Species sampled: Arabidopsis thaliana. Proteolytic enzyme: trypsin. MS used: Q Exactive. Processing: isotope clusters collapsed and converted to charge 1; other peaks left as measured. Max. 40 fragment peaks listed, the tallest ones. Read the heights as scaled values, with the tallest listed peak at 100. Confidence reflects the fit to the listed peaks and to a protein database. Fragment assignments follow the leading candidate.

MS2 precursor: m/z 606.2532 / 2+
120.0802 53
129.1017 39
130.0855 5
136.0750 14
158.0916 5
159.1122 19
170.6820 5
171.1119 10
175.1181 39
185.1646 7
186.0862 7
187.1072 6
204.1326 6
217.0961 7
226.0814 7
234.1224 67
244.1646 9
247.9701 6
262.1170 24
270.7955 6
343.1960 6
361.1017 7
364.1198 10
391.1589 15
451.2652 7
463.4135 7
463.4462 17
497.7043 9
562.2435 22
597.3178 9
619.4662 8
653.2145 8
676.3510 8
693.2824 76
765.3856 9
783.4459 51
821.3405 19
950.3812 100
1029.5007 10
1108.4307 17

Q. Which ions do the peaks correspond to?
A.
175.12 → y_1+
562.24 → y_4+
693.28 → y_5+
821.34 → y_6+
950.38 → y_7+
262.12 → b_2+
391.16 → b_3+
158.09 → y_1-NH3+
234.12 → a_2+
120.08 → immonium F

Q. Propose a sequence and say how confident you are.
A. NFEQMEEER
Posterior probability: 0.99

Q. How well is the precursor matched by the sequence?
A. The computed m/z is 606.2535; the error is therefore -0.5 ppm.

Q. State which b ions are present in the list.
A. b2 and b3.